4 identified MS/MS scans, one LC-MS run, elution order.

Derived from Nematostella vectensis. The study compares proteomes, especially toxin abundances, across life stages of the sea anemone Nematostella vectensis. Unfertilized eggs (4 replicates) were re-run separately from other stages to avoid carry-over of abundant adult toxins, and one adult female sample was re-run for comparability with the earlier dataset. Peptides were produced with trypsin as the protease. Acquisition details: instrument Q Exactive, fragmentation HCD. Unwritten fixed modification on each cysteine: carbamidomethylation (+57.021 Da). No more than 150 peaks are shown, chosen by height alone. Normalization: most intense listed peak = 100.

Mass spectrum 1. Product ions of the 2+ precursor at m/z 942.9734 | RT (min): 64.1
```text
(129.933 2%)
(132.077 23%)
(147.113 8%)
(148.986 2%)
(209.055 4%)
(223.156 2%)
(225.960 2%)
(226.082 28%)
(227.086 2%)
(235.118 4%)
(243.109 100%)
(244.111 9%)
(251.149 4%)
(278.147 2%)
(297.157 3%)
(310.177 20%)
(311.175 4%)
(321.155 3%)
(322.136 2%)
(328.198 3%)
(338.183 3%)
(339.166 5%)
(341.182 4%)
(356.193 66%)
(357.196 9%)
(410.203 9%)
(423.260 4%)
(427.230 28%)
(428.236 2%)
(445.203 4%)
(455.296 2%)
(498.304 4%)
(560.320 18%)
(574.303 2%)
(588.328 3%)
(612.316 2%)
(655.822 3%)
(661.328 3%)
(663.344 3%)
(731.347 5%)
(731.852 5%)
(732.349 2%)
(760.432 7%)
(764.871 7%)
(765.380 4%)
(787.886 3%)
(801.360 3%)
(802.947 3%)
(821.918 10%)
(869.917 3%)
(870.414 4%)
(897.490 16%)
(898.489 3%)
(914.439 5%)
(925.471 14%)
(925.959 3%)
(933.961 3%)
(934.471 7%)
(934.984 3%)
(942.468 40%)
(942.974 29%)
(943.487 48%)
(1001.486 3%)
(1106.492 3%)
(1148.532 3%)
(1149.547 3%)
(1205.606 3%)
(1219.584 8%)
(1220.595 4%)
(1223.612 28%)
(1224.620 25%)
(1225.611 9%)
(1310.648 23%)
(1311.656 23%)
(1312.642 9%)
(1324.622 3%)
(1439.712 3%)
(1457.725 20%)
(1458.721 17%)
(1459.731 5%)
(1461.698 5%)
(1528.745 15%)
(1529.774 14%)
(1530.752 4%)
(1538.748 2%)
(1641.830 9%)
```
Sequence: NQLAFSPNDHTVHIYK at M+1
Estimated confidence: 99%
Alternative assignments: n/a
PTMs: none; Precursor neutral mass: 1883.932 Da (M+1 peak)
Annotated peaks: y(1) 147.113; y(2) 310.177; y(3) 423.260; y(4) 560.320; y(6) 760.432; y(7) 897.490; y(10) 1223.612; y(10)(2+) 612.316; y(11) 1310.648; y(11)(2+) 655.822; y(12) 1457.725; y(13) 1528.745; y(13)(2+) 764.871; y(14) 1641.830; b(2) 243.109; b(3) 356.193; b(4) 427.230; b(5) 574.303; b(6) 661.328; b(12) 1324.622; b(13) 1461.698; b(13)(2+) 731.347; b(14)(2+) 787.886; y(10)-H2O 1205.606; y(12)-H2O 1439.712; b(2)-NH3 226.082; b(3)-H2O 338.183; b(3)-NH3 339.166; b(4)-NH3 410.203; b(10)-H2O 1106.492; a(3) 328.198; prec-NH3(2+) 933.961; prec(2+) 942.468; internal-HI-CO 223.156; internal-HI 251.149; b(2)-NH3+i 227.086; b(2)+i 244.111; b(3)+i 357.196; b(4)+i 428.236; b(13)(2+)+i 731.852; b(13)(2+)+2i 732.349; y(13)(2+)+i 765.380; y(7)+i 898.489; prec(2+)+i 942.974; y(10)+i 1224.620; y(11)+i 1311.656; y(12)+i 1458.721; y(12)+2i 1459.731

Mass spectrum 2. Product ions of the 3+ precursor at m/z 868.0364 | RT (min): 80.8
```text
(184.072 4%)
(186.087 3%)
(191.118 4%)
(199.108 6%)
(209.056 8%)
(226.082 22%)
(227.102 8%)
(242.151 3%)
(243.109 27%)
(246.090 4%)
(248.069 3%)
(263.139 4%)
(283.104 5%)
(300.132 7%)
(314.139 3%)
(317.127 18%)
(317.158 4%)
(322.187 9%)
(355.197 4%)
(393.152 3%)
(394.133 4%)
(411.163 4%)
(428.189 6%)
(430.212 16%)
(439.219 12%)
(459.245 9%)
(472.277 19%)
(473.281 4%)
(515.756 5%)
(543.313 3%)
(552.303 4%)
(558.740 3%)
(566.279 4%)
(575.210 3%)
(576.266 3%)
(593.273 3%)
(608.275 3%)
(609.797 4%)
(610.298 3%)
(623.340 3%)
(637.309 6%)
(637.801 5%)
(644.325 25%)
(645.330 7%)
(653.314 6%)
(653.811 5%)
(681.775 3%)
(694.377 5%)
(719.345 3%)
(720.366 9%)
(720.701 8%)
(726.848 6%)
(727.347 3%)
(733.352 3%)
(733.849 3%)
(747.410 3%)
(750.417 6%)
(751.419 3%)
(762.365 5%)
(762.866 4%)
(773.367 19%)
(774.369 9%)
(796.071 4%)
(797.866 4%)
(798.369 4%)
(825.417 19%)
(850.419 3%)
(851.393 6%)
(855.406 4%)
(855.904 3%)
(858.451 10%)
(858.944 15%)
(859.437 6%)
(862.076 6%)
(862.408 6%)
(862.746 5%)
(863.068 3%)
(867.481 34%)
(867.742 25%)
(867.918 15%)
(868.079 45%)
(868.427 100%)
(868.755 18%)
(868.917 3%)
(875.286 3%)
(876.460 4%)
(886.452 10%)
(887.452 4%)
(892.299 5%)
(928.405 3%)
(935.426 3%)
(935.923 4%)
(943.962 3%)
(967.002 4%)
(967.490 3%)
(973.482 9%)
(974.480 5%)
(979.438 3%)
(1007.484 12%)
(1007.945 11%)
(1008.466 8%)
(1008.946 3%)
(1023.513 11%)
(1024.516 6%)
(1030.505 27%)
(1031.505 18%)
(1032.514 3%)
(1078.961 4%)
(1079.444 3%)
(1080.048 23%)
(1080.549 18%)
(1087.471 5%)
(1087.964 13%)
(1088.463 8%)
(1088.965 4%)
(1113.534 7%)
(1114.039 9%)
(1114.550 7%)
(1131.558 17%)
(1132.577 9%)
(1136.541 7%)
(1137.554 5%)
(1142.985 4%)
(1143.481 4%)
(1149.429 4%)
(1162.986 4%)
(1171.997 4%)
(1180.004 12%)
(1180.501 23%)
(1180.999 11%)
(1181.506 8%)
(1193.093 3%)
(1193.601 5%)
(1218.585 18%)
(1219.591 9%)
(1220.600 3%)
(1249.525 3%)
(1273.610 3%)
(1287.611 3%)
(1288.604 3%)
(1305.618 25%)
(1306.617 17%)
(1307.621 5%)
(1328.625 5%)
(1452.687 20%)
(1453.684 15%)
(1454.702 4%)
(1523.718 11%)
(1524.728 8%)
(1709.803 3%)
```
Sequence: NQGQCGSCWAFSSTGSLEGQHFR at M+1
Estimated confidence: 99%
Alternative assignments: n/a
PTMs: only the fixed ones; Precursor neutral mass: 2601.087 Da (M+1 peak)
Annotated peaks: y(2) 322.187; y(3) 459.245; y(5) 644.325; y(6) 773.367; y(7) 886.452; y(8) 973.482; y(9) 1030.505; y(9)(2+) 515.756; y(10) 1131.558; y(10)(2+) 566.279; y(11) 1218.585; y(11)(2+) 609.797; y(12) 1305.618; y(12)(2+) 653.314; y(13) 1452.687; y(13)(2+) 726.848; y(14) 1523.718; y(14)(2+) 762.365; y(15) 1709.803; y(15)(2+) 855.406; y(16)(2+) 935.426; y(19)(2+) 1087.471; y(21)(2+) 1180.004; b(2) 243.109; b(3) 300.132; b(4) 428.189; b(8) 892.299; b(10) 1149.429; y(10)-H2O 1113.534; y(12)-H2O 1287.611; y(20)-NH3(2+) 1142.985; b(2)-NH3 226.082; b(3)-NH3 283.104; b(4)-NH3 411.163; internal-QG 186.087; internal-SC 248.069; y(11)(2+)+i 610.298; y(5)+i 645.330; y(12)(2+)+i 653.811; y(13)(2+)+i 727.347; y(14)(2+)+i 762.866; y(6)+i 774.369; y(15)(2+)+i 855.904; y(7)+i 887.452; y(16)(2+)+i 935.923; y(8)+i 974.480; y(9)+i 1031.505; y(9)+2i 1032.514; y(19)(2+)+i 1087.964; y(19)(2+)+2i 1088.463; y(19)(2+)+3i 1088.965; y(20)-NH3(2+)+i 1143.481; y(21)(2+)+i 1180.501; y(21)(2+)+2i 1180.999; y(21)(2+)+3i 1181.506; y(11)+i 1219.591; y(11)+2i 1220.600; y(12)-H2O+i 1288.604; y(12)+i 1306.617; y(12)+2i 1307.621; y(13)+i 1453.684; y(14)+i 1524.728

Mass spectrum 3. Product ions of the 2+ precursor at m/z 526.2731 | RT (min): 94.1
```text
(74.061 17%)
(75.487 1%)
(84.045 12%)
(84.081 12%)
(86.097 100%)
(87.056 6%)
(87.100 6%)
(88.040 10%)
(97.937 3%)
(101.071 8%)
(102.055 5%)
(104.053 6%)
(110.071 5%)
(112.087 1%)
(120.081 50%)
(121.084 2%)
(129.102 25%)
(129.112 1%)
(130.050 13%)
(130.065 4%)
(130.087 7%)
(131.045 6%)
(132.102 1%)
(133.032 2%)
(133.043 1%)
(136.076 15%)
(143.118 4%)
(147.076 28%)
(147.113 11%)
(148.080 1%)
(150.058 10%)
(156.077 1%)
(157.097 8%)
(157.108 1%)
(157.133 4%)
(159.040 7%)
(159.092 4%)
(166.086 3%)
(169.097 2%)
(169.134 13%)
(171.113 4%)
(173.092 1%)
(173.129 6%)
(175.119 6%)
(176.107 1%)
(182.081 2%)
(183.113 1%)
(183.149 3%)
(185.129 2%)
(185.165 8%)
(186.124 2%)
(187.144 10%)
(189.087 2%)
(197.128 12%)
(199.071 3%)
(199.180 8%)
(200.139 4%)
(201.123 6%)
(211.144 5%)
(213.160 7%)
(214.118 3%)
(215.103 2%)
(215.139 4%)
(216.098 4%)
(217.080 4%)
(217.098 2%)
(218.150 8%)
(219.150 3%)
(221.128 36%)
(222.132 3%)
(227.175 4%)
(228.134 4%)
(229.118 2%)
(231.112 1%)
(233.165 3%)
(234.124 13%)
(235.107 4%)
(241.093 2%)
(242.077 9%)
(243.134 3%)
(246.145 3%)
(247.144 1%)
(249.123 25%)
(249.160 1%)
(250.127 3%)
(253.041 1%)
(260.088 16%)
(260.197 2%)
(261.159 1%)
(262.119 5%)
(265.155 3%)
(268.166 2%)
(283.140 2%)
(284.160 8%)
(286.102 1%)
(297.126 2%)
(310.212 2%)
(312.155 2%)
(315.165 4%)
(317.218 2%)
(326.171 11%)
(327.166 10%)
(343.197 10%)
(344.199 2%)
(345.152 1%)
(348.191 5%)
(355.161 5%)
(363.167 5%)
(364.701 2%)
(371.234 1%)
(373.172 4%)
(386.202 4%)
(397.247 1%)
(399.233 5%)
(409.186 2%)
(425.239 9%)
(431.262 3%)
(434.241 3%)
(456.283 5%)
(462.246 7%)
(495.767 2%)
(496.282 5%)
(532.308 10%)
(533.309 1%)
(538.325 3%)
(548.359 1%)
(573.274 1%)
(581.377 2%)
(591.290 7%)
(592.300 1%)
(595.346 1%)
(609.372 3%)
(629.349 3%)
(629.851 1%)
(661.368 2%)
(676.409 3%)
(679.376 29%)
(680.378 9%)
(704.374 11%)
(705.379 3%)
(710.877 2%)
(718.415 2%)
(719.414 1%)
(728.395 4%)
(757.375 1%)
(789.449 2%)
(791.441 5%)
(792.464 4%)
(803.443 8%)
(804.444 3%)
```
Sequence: (carb)-DTIFTNVAK
Estimated confidence: 85%
Alternative assignments: something unlisted (confidence 15%)
PTMs: carbamylation on the N-terminus; Mass error: -2.8 ppm; Precursor neutral mass: 1050.532 Da
Annotated peaks: y(1) 147.113; y(2) 218.150; y(3) 317.218; y(4) 431.262; y(5) 532.308; y(6) 679.376; y(7) 792.464; b(1) 159.040; b(2) 260.088; b(3) 373.172; y(1)-H2O 129.102; y(1)-NH3 130.087; y(2)-H2O 200.139; y(2)-NH3 201.123; y(6)-H2O 661.368; b(2)-H2O 242.077; b(3)-H2O 355.161; a(1) 131.045; internal-TNV 315.165; internal-FTN 363.167; internal-TNVA 386.202; immonium T 74.061; immonium K-NH3 84.081; immonium L/I 86.097; immonium N 87.056; immonium D 88.040; immonium F 120.081; immonium L/I+i 87.100; immonium F+i 121.084; y(5)+i 533.309; y(6)+i 680.378

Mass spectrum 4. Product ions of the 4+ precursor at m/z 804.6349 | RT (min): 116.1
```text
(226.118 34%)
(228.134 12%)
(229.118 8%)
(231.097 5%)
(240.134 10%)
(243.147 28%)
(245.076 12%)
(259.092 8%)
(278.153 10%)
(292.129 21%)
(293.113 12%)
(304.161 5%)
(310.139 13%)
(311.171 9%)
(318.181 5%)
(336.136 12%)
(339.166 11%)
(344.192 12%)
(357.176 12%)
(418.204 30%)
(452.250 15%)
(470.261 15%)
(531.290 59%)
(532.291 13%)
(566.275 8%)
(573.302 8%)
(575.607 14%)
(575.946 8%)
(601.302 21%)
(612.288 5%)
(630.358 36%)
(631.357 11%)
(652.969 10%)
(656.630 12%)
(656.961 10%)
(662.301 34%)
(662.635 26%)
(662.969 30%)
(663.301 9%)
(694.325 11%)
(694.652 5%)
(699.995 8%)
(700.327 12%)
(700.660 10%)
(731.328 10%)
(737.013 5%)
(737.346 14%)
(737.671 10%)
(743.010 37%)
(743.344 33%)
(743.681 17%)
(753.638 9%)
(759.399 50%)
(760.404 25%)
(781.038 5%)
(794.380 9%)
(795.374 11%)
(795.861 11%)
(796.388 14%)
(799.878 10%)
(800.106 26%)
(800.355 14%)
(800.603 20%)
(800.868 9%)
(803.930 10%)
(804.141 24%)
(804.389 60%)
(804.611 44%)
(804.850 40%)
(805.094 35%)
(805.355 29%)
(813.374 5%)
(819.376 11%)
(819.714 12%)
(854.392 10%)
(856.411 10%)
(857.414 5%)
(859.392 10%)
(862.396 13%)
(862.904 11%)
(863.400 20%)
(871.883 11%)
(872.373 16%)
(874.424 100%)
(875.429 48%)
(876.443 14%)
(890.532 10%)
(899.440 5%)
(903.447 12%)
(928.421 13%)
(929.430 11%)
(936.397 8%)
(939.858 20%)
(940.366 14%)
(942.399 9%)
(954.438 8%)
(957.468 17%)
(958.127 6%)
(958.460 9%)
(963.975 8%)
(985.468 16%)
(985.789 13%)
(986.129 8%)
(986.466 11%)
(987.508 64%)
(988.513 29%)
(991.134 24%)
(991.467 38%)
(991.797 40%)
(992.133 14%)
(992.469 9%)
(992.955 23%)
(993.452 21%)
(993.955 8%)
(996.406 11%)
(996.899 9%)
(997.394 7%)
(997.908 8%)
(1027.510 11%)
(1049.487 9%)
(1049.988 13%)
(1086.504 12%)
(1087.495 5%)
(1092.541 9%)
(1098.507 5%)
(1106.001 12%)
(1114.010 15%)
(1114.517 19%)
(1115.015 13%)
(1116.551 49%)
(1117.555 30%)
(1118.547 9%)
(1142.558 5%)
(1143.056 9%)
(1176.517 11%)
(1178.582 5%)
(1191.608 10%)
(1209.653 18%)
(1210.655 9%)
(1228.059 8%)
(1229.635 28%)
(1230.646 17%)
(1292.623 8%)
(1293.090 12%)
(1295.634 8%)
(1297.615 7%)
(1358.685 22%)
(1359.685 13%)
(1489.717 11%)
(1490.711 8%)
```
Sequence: NKTEEEQATEKELGHMELEIDEVLNER at M+2
Estimated confidence: 99%
Alternative assignments: n/a
PTMs: none; Precursor neutral mass: 3214.510 Da (M+2 peak)
Annotated peaks: y(2) 304.161; y(3) 418.204; y(4) 531.290; y(5) 630.358; y(6) 759.399; y(7) 874.424; y(8) 987.508; y(9) 1116.551; y(10) 1229.635; y(11) 1358.685; y(12) 1489.717; y(17)(2+) 1027.510; y(19)(2+) 1142.558; y(25)(3+) 991.134; b(2) 243.147; b(3) 344.192; b(6) 731.328; b(14)(2+) 794.380; b(15)(3+) 575.607; b(16)(2+) 928.421; b(17)(2+) 992.955; b(17)(3+) 662.301; b(18)(2+) 1049.487; b(18)(3+) 699.995; b(19)(2+) 1114.010; b(19)(3+) 743.010; b(21)(2+) 1228.059; y(7)-H2O 856.411; y(22)-H2O(2+) 1297.615; b(2)-NH3 226.118; b(12)-H2O(2+) 700.327; b(15)-NH3(2+) 854.392; prec-NH3(4+) 799.878; prec(4+) 804.141; internal-LN 228.134; internal-ID 229.118; internal-TE 231.097; internal-DE 245.076; internal-EE 259.092; internal-LNE-H2O 339.166; internal-LNE 357.176; y(4)+i 532.291; b(15)(3+)+i 575.946; y(5)+i 631.357; b(17)(3+)+i 662.635; b(17)(3+)+2i 662.969; b(17)(3+)+3i 663.301; b(19)(3+)+i 743.344; b(19)(3+)+2i 743.681; y(6)+i 760.404; prec(4+)+i 804.389; y(7)-H2O+i 857.414; y(7)+i 875.429; y(8)+i 988.513; y(25)(3+)+i 991.467; y(25)(3+)+2i 991.797; y(25)(3+)+3i 992.133; b(17)(2+)+i 993.452; b(17)(2+)+2i 993.955; b(18)(2+)+i 1049.988; b(19)(2+)+i 1114.517; b(19)(2+)+2i 1115.015; y(9)+i 1117.555; y(19)(2+)+i 1143.056; y(10)+i 1230.646; y(11)+i 1359.685; y(12)+i 1490.711